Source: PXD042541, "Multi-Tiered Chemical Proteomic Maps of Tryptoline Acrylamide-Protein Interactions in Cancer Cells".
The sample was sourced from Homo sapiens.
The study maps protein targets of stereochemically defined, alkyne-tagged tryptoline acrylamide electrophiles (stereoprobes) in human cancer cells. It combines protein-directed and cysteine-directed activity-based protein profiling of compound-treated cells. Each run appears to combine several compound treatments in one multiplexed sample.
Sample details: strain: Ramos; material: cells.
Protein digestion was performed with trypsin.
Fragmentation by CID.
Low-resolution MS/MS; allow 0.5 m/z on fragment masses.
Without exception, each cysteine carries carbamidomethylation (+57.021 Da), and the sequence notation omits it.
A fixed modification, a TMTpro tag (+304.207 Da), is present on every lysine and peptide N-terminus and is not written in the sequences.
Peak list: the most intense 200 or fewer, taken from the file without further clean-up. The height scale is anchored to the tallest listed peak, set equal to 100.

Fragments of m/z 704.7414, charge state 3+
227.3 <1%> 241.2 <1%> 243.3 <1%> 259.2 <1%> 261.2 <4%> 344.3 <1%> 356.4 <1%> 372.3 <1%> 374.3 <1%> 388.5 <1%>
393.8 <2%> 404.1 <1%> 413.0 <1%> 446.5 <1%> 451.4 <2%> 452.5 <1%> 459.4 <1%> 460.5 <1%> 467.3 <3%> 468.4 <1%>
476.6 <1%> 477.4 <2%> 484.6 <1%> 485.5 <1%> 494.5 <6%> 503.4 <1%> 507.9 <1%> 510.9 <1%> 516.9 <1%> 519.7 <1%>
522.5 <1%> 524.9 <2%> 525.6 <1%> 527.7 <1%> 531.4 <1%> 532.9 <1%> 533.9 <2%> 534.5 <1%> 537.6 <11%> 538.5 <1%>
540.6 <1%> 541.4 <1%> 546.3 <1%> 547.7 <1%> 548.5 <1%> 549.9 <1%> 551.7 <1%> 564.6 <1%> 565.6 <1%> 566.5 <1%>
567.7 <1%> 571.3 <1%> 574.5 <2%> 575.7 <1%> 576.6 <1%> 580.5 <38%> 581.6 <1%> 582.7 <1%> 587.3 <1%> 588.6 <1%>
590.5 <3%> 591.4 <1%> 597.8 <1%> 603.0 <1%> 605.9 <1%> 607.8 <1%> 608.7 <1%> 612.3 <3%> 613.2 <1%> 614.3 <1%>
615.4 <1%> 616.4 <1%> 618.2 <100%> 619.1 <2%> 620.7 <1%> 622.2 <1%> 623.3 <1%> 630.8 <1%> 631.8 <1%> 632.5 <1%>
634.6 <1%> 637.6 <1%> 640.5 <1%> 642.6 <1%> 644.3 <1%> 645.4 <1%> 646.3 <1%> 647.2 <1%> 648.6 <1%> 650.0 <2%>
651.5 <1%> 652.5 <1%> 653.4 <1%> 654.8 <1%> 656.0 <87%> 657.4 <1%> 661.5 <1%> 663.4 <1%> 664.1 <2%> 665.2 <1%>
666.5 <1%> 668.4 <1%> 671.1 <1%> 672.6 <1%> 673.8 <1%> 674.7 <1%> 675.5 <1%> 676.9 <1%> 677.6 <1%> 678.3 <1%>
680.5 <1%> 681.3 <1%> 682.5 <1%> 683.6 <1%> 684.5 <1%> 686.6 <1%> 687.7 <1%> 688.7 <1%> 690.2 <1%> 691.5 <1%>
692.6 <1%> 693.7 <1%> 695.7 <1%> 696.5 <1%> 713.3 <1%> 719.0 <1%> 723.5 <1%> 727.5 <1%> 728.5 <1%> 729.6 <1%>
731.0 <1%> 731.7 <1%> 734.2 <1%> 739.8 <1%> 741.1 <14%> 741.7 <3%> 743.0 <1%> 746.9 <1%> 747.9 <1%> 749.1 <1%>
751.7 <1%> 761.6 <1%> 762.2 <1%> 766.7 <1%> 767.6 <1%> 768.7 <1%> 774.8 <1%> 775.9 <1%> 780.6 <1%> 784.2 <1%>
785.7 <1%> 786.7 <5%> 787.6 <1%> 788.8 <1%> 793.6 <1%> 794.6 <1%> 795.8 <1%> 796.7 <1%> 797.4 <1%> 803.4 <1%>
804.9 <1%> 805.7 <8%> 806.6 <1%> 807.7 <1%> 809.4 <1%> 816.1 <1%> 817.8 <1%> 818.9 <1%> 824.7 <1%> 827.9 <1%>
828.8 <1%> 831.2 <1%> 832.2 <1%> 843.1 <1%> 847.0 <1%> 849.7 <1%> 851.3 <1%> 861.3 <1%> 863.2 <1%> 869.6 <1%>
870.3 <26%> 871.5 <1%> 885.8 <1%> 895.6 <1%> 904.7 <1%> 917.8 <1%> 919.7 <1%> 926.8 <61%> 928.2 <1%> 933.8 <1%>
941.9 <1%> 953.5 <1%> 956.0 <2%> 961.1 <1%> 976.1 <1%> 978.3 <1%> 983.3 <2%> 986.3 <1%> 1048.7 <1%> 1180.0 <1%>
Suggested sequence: ATLPVFDKEELLE
Estimated probability: 99%
PTMs: only the fixed ones; Chemical formula: C85[13C]14H160N16[15N]4O29; Precursor error: +0.6 ppm; Intensity explained: 26%; Backbone bonds with an ion: 8 of 12; Protein match: Branched-chain-amino-acid aminotransferase, cytosolic (BCAT1, P54687); Species: Homo sapiens; Neutral mass: 2111.202 Da; Order not shown by the fragments: A1-T2, L3-V5, D7-K8
Explained peaks: y2 (261.2), y8^2 (664.1), b2 (477.4), b5 (786.7), b6^2 (467.3), b8^2 (741.1), b9^2 (805.7), b10^2 (870.3), b11^2 (926.8), b12^2 (983.3), b5 iso1 (787.6)